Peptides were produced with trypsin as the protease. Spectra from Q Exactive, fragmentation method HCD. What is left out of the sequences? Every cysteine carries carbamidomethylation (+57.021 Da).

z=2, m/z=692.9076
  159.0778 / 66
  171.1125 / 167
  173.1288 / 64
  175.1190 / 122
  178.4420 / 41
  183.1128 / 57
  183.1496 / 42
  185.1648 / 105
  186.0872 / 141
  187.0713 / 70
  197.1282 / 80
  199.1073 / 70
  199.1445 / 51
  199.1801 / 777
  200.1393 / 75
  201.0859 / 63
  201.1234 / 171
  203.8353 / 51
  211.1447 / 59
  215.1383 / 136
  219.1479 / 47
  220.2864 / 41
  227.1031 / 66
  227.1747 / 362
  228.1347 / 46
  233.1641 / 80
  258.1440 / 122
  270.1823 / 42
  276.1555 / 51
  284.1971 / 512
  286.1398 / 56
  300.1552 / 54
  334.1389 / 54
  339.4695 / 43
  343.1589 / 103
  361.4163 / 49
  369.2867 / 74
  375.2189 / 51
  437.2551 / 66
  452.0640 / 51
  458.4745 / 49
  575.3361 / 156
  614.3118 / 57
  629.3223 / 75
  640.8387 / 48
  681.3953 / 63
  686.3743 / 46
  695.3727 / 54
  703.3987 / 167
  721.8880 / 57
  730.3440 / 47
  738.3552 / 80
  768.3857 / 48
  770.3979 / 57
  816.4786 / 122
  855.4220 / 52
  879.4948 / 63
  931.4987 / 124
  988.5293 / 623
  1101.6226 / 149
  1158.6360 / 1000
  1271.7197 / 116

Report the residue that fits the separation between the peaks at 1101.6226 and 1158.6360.
Subtraction gives 57.0134, which matches the residue mass of glycine (G) (57.0215).

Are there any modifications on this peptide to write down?
No, there is none to report.

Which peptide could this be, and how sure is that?
ILGLGDIQSLVEK [99%]

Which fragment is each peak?
276.1555 [y2 +EK], 375.2189 [y3 +V], 575.3361 [y5 +SL], 703.3987 [y6 +Q], 816.4786 [y7 +I], 931.4987 [y8 +D], 988.5293 [y9 +G], 1101.6226 [y10 +L], 1158.6360 [y11 +G], 1271.7197 [y12 +L], 227.1747 [b2 +IL], 284.1971 [b3 +G], 258.1440 [y2-H2O], 686.3743 [y6-NH3], 879.4948 [b9-H2O], 199.1801 [a2], 171.1125 [internal LG], 173.1288 [internal SL-CO], 183.1128 [internal SL-H2O], 201.1234 [internal SL], 228.1347 [internal GLG], 286.1398 [internal LGD], 343.1589 [internal GLGD]

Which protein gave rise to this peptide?
Signal recognition particle protein (ffh, O67615), residues 288 to 300.

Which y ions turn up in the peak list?
y2, y3, y5, y6, y7, y8, y9, y10, y11 and y12.

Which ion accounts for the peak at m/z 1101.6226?
The ion observed at m/z 1101.6226 is y10. It represents the last 10 residues (LGDIQSLVEK), charge 1+.